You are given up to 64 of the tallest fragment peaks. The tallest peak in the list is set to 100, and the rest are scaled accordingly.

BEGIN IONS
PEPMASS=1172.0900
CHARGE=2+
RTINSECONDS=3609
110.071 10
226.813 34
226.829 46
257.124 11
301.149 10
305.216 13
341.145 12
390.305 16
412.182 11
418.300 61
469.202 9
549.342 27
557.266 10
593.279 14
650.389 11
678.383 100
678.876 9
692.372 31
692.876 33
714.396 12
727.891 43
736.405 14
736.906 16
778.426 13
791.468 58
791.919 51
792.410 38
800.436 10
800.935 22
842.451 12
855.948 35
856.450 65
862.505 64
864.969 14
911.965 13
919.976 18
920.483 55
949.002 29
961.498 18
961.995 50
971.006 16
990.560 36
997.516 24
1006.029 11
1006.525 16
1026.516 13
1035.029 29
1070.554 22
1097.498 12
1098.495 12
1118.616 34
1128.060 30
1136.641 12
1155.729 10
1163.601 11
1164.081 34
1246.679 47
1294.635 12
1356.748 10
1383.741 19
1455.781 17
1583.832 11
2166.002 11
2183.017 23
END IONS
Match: (+304.21)-LMEIAQQQHAQQQTAGADA, confident, 99%
PTMs: a TMTpro tag on the N-terminus
Molecular formula: C91[13C]7H160N28[15N]2O34S
Bonds covered: 14 of 18
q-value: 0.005
Observed mass: 2342.165 Da
Order taken from the database: T14-A15, G16-A19
Peak labels: y11+ = 1097.498, b1+ = 418.300, b2+ = 549.342, b3+ = 678.383, b4+ = 791.468, b5+ = 862.505, b6+ = 990.560, b7+ = 1118.616, b8+ = 1246.679, b9+ = 1383.741, b9++ = 692.372, b10++ = 727.891, b11++ = 791.919, b12++ = 855.948, b13++ = 919.976, b15++ = 1006.029, b14-H2O++ = 961.498, b14-NH3++ = 961.995, b15-NH3++ = 997.516, a1+ = 390.305, a3+ = 650.389, int QQ = 257.124, int QTA = 301.149, Imm-H = 110.071, cleaved tag = 305.216, b9++ M+1 = 692.876, b12++ M+1 = 856.450, b15++ M+1 = 1006.525, y11+ M+1 = 1098.495

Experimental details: Protease: trypsin. Mass spectrometer: Orbitrap Fusion Lumos.